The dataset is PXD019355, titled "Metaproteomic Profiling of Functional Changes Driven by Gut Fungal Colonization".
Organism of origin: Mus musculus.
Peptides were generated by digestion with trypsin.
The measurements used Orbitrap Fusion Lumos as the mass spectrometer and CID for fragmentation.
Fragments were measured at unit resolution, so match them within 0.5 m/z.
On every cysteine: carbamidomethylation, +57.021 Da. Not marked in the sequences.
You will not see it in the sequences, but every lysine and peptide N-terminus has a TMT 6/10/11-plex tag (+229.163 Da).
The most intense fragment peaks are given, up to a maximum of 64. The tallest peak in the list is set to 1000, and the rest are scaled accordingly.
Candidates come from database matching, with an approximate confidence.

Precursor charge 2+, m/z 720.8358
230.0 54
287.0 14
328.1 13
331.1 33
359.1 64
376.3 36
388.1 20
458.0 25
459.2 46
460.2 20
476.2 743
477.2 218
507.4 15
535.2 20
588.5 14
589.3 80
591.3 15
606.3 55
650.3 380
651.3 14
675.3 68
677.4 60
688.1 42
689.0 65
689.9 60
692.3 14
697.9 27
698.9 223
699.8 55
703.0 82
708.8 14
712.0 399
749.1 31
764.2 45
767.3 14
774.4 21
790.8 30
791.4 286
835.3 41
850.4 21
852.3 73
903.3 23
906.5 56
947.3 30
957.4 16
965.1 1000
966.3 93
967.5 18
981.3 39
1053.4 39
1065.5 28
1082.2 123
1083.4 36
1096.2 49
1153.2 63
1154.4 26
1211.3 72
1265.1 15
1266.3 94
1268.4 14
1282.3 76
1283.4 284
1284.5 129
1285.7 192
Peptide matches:
- ETECTDMGLR (confidence 99%)
Precursor mass error: -1.2 ppm
Backbone bonds with an ion: 9 of 9
Protein match: Mitochondrial amidoxime reducing component 2 (Mtarc2, Q922Q1)
Location: 75-84
Termini: one end was not made by the enzyme
Residues the ladder does not order: none
Fragment assignments: b6 at 965.1, y4 at 476.2, p-H2O 2+ at 712.0, y4 M+1 at 477.2, y9 at 1082.2, b9 at 1266.3, b6 M+1 at 966.3, b3 at 589.3, y7 at 852.3, b1 at 359.1, b8 at 1153.2, b7 at 1096.2, y4-NH3 at 459.2, y7-NH3 at 835.3, y8 at 981.3, a1 at 331.1, b4 at 749.1, b6-H2O at 947.3, b8 M+1 at 1154.4, y4-H2O at 458.0, b5 at 850.4